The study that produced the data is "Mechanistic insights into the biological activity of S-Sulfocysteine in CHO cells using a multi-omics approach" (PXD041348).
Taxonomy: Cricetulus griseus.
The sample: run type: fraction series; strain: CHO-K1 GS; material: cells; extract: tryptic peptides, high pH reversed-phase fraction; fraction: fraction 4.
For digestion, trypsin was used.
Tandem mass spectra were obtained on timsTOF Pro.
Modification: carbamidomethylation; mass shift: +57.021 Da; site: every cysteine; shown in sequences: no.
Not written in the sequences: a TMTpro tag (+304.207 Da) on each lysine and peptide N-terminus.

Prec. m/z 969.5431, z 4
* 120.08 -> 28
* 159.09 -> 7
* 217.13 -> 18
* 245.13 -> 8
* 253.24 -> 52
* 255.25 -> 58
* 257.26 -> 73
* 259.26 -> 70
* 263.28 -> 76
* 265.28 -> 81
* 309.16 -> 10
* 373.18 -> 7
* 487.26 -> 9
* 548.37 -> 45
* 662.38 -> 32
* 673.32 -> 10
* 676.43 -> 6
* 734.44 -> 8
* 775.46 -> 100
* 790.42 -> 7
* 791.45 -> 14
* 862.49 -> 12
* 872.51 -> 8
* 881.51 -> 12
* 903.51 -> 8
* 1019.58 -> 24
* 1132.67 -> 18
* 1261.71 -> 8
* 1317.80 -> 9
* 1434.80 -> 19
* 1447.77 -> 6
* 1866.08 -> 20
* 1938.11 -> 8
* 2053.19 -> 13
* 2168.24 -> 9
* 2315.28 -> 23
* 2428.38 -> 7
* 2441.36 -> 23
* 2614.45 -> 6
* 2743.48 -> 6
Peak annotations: y2 +PK at 548.37; y3 +Q at 676.43; y4 +D at 791.45; y5 +A at 862.49; y11 at 1434.80; y14 +SVK at 2053.19; y15 +D at 2168.24; y16 +F at 2315.28; y17 +I at 2428.38; y19 +GE at 2614.45; y20 +E at 2743.48; b4 at 662.38; b5 +L at 775.46; b6 +P at 872.51; b7 +F at 1019.58; b8 +L at 1132.67; b9 +E at 1261.71; b11 +GE at 1447.77; b17 at 2441.36; internal PF-CO at 217.13; internal PF at 245.13; internal PFLE at 487.26; internal PFLEGE at 673.32; internal DSVK at 734.44; immonium F at 120.08
Peptide matches:
  TAGQLPFLEGEIFDSVKPGLSAFADQPK: very strong, 99%
Chemical formula: C160[13C]21H283N35[15N]6O51
Intensity explained: 48%
Order taken from the database: T1-Q4, G10-E11, S15-K17, P18-F23, P27-K28